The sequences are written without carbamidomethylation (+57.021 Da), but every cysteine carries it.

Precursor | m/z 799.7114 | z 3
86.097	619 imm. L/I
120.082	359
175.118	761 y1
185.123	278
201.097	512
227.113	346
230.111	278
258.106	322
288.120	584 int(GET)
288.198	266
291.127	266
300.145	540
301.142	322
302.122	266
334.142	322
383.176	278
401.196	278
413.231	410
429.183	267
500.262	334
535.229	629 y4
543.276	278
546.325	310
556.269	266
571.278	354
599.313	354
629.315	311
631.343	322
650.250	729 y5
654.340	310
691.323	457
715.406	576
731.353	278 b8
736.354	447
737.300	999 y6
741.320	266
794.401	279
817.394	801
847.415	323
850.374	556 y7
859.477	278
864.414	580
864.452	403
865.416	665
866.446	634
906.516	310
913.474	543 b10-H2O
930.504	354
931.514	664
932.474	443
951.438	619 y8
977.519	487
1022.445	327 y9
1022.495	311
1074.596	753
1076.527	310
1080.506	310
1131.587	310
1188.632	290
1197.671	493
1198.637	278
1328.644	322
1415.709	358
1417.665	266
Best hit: LSSVGGETSLAEMIATLSDACER (confidence 0.90)
Formula: C97H165N27O39S2 | Precursor mass error: -3.2 ppm | Intensity explained: 25% | Bond coverage: 8 of 22 | Protein match: Kinase D-interacting substrate of 220 kDa (KIDINS220, Q9ULH0) | Species: Homo sapiens | Neutral mass: 2396.112 Da | Order taken from the database: L1-T8, S9-I14, A20-E22

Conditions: The sample originates from Homo sapiens. Recorded for this sample: material: induced pluripotent stem cells; strain: 32R1-P32. The enzyme used for digestion was trypsin. Spectra from TripleTOF 5600.